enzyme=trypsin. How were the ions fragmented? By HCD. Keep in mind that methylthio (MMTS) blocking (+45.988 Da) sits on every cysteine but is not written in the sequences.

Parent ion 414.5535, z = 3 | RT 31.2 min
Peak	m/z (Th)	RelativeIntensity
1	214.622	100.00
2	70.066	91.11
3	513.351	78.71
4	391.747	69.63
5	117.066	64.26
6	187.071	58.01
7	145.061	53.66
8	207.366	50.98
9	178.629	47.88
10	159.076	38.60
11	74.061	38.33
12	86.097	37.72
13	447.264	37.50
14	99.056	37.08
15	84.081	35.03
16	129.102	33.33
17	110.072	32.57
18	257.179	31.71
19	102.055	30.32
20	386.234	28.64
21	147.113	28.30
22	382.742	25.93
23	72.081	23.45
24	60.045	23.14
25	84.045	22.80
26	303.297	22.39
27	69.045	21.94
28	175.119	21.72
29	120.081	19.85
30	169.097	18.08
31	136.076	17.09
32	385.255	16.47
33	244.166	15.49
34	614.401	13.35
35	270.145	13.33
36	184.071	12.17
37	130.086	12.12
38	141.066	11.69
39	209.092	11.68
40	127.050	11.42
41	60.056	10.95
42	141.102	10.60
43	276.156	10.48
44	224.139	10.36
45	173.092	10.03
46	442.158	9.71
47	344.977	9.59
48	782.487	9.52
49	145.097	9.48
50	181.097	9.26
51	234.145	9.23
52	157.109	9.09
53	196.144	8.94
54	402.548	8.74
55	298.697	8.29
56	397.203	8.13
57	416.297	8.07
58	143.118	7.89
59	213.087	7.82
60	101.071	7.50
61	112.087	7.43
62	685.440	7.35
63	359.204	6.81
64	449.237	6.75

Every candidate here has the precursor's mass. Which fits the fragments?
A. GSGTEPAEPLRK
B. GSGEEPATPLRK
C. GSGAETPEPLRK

It is B, GSGEEPATPLRK. Looking at matched b and y ions, we get 6 for A, 10 for B and 6 for C.

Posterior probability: 0.99
Ion assignments:
- 60.05: immonium S
- 70.07: immonium P
- 74.06: y1 2+
- 84.05: immonium E-H2O
- 84.08: immonium K-NH3
- 86.10: immonium L/I
- 102.06: immonium E
- 112.09: immonium R-NH3
- 117.07: a2
- 127.05: b2-H2O
- 129.10: y1-H2O
- 130.09: y1-NH3
- 141.10: internal-PA-CO
- 145.06: b2
- 145.10: internal-AT-CO
- 147.11: y1
- 159.08: internal-GE-CO
- 169.10: internal-PA
- 173.09: internal-AT
- 184.07: b3-H2O
- 187.07: internal-GE
- 257.18: y4 2+
- 270.15: internal-PAT
- 298.70: y5-H2O 2+
- 382.74: y7-H2O 2+
- 391.75: y7 2+
- 416.30: y3
- 442.16: b5-H2O
- 447.26: y8-H2O 2+
- 513.35: y4
- 614.40: y5
- 685.44: y6
- 782.49: y7